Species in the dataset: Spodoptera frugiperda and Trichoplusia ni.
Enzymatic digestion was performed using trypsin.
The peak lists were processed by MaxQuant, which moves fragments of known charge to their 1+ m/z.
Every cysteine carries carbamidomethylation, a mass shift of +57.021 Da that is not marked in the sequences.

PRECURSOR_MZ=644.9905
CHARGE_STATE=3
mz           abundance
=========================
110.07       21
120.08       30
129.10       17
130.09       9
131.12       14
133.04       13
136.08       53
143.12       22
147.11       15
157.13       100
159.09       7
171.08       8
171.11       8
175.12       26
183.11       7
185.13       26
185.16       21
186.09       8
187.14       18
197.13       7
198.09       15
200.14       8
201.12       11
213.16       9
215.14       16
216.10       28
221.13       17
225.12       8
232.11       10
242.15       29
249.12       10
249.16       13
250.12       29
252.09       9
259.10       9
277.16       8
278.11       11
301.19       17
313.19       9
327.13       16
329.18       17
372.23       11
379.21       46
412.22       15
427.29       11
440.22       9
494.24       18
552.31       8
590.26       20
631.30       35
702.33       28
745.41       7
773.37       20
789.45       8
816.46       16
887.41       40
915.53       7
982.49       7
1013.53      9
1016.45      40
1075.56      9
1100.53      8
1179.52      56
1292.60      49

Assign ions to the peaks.
175.12: y1 +R
379.21: y3 +FG
494.24: y4 +D
631.30: y5 +H
702.33: y6 +A
773.37: y7 +A
887.41: y8 +N
1016.45: y9 +E
1179.52: y10 +Y
590.26: y10++
1292.60: y11 +I
185.13: b2 +AI
313.19: b3 +Q
157.13: a2
143.12: internal GI-CO
171.11: internal GI
186.09: internal NA
198.09: internal QS-H2O
216.10: internal QS
242.15: internal IQ
249.16: internal IY-CO
277.16: internal IY
329.18: internal IQS
110.07: imm H
120.08: imm F
136.08: imm Y

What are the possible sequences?
AIQSAGIIYENAAHDFGR
Reliability: confident

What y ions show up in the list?
y1, y3, y4, y5, y6, y7, y8, y9, y10 and y11.

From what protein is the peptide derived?
SFRICE_021592 (SFRICE_021592, A0A2H1VEV3, Spodoptera frugiperda), residues 1134 to 1151 (not unique: other genes encoding it, 1).

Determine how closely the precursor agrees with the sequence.
Referenced to the computed m/z of 644.9903, the error is +0.4 ppm.

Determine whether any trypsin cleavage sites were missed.
It has none.